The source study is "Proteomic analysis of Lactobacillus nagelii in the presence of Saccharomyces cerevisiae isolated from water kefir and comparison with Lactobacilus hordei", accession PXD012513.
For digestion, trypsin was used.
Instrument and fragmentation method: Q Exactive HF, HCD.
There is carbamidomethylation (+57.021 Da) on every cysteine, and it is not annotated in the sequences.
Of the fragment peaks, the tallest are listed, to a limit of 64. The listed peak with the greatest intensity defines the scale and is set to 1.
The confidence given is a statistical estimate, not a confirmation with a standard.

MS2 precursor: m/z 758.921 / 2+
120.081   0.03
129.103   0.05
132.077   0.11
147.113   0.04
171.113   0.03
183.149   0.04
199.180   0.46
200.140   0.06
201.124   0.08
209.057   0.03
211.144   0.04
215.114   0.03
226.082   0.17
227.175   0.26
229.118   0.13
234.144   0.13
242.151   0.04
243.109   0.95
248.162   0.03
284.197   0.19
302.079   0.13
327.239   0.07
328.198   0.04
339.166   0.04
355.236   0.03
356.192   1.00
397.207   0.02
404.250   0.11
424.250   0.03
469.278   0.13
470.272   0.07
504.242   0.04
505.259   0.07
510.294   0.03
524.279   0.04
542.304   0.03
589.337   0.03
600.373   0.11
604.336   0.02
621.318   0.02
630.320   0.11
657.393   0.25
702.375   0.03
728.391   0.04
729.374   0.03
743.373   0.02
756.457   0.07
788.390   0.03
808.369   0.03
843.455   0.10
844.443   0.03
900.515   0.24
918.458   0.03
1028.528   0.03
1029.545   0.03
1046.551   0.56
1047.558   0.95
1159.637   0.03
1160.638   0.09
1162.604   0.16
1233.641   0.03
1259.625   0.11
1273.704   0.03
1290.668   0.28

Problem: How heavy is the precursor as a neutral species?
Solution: That works out to 1515.827 Da: (m/z − 1.00728) × 2.

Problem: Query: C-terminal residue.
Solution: The residue is lysine (K).

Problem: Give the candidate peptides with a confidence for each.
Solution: ILGADFGSVGPVGISK
Reliability: near certain, 99%
Close rivals: none close

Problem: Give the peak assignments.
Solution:
m/z 120.081: imm. F
m/z 129.103: y1-H2O
m/z 147.113: y1
m/z 199.180: a2
m/z 227.175: b2
m/z 234.144: y2
m/z 242.151: int LGA
m/z 284.197: b3
m/z 327.239: a4
m/z 355.236: b4
m/z 404.250: y4
m/z 600.373: y6
m/z 657.393: y7
m/z 702.375: y15(2+)
m/z 743.373: b8-H2O
m/z 756.457: y8
m/z 900.515: y10
m/z 1162.604: y12
m/z 1233.641: y13
m/z 1290.668: y14
Probable co-eluting peptide: NQLIPPTFVSVDGK/2 at m/z 757.91, with b2 243.109, b3 356.192, b4 469.278, y5 505.259, y10 1046.551, y11 1159.637